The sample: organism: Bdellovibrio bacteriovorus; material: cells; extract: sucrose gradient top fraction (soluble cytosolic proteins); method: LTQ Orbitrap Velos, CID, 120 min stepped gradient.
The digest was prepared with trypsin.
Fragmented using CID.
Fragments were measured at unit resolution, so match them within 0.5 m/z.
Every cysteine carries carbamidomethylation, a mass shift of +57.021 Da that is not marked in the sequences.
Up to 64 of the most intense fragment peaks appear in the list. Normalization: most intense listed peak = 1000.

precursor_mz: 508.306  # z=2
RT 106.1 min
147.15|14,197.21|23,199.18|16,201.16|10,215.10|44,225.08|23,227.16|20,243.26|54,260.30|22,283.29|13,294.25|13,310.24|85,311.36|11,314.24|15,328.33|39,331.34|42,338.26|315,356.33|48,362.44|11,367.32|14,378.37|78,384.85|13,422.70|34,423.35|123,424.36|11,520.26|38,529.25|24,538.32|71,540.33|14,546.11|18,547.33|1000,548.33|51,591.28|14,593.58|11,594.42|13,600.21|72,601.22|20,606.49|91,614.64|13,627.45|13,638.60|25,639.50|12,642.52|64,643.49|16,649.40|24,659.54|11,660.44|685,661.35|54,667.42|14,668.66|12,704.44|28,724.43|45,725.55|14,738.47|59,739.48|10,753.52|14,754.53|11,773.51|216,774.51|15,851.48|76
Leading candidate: ELILSEALK (secure, 99%)
Mods: none | Elemental formula: C46H82N10O15 | Calculated mass: 1014.5961 Da | Intensity explained: 70% | Species: Bdellovibrio bacteriovorus | Measured neutral mass: 1014.597 Da | Order not fixed by the main ion series: E1-L2, S5-E6, L8-K9
What each peak is: 260.30 [y2] | 328.33 [a3] | 331.34 [y3] | 338.26 [b3-H2O] | 356.33 [b3] | 538.32 [b5-H2O] | 547.33 [y5] | 548.33 [y5+i] | 642.52 [y6-H2O] | 660.44 [y6] | 661.35 [y6+i] | 738.47 [b7-H2O] | 739.48 [b7-H2O+i] | 773.51 [y7] | 774.51 [y7+i] | 851.48 [b8-H2O]